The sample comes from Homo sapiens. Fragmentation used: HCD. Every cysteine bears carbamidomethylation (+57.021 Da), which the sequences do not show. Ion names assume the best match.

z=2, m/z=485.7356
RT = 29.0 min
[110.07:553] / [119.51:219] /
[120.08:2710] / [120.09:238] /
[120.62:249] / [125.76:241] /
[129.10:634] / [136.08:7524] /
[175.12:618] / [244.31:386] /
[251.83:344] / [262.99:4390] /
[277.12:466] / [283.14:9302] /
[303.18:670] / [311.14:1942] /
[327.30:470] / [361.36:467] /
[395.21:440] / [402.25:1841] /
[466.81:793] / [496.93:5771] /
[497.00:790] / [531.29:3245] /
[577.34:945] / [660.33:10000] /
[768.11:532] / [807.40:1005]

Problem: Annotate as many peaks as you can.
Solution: 175.12: y1 +R, 303.18: y2 +Q, 402.25: y3 +V, 531.29: y4 +E, 660.33: y5 +E, 807.40: y6 +F, 311.14: b2 +YF, 283.14: a2, 277.12: internal-FE, 120.08: immonium F, 136.08: immonium Y

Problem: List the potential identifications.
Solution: YFEEVQR 99%

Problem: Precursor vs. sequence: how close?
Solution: Theoretical m/z = 485.7351, thus error = +1.1 ppm.

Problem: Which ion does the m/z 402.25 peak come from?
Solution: m/z 402.25 is y3: the last 3 residues (VQR), charge 1+.

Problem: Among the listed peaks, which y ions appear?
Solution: y1, y2, y3, y4, y5 and y6.